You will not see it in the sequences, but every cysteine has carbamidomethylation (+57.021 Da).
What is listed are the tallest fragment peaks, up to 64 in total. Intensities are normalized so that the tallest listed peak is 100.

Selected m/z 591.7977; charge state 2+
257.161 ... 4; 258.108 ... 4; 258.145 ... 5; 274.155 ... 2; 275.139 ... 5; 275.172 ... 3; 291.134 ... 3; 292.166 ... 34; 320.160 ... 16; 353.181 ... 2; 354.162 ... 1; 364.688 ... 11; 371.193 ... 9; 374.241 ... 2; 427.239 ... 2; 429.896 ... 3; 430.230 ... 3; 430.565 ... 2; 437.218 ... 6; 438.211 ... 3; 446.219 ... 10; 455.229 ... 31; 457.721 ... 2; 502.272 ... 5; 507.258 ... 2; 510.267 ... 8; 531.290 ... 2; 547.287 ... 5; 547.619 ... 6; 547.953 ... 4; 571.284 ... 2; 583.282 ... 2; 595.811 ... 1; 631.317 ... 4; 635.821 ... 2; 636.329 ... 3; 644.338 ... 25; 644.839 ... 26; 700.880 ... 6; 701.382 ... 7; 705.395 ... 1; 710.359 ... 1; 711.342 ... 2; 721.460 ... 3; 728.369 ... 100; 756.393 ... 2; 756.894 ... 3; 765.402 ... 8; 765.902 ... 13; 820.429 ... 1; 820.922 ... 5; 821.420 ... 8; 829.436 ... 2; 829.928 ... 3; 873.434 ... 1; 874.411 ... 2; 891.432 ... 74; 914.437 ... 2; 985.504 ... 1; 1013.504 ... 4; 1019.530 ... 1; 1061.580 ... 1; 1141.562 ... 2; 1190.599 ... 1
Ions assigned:
257.161: y2-NH3
274.155: b2-H2O
275.139: b2-NH3
292.166: b2
364.688: y6++
437.218: b3-H2O
446.219: y7++
455.229: b3
502.272: y4
510.267: y8++
583.282: precursor-NH3++
631.317: y5
710.359: y6-H2O
711.342: y6-NH3
728.369: y6
874.411: y7-NH3
891.432: y7
1019.530: y8
Peptide: YKYPENNVR
How sure: near certain, 99%
Modified residues: none | Bond coverage: 5 of 8 | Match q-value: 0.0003 | Species: Myxococcus xanthus | Measured neutral mass: 1181.581 Da | Order not shown by the fragments: N6-R9

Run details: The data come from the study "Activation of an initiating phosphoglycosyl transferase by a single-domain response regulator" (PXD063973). Species: Myxococcus xanthus DK 1622. Enzyme used for proteolysis: trypsin. Fragment spectra were generated by HCD and measured on Orbitrap Exploris 480.